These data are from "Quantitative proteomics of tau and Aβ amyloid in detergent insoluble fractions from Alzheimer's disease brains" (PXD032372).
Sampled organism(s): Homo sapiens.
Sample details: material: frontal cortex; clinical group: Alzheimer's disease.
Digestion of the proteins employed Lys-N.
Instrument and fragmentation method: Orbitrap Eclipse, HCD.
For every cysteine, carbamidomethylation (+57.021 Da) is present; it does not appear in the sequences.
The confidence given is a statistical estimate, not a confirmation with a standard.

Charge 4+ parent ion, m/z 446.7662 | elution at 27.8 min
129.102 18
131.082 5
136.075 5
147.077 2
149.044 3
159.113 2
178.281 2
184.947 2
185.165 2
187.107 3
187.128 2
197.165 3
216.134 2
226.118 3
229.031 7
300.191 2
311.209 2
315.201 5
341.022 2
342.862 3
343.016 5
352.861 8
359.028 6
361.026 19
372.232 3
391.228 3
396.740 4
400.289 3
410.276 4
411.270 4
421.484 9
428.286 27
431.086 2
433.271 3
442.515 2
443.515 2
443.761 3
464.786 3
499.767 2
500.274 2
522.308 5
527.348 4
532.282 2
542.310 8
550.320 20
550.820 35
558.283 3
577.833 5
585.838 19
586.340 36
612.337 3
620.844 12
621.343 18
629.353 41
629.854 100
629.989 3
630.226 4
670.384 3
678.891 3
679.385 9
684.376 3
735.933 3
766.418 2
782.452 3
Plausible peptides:
  KSVLVSAGNVKRERIQ (prob. 99%)
Chemical formula: C76H138N26O23
Monoisotopic mass: 1783.0428 Da
Explained intensity: 33%
Protein match: Cytoplasmic dynein 1 heavy chain 1 (DYNC1H1, Q14204)
Residues: 2094-2109
Protein's organism: Homo sapiens
Observed mass: 1783.036 Da
Fragment matches: y1 (147.077), b2 (216.134), int. SVL (300.191), b3 (315.201), a4 (400.289), b4-H2O (410.276), b4 (428.286), precursor-NH3 4+ (442.515), y7 2+ (464.786), b5 (527.348), y9 2+ (550.320), y10 2+ (585.838), y11-NH3 2+ (620.844), y11-NH3 2+ M+1 (621.343), y11 2+ (629.353), y12-NH3 2+ (670.384), y12 2+ (678.891), y5-NH3 (684.376)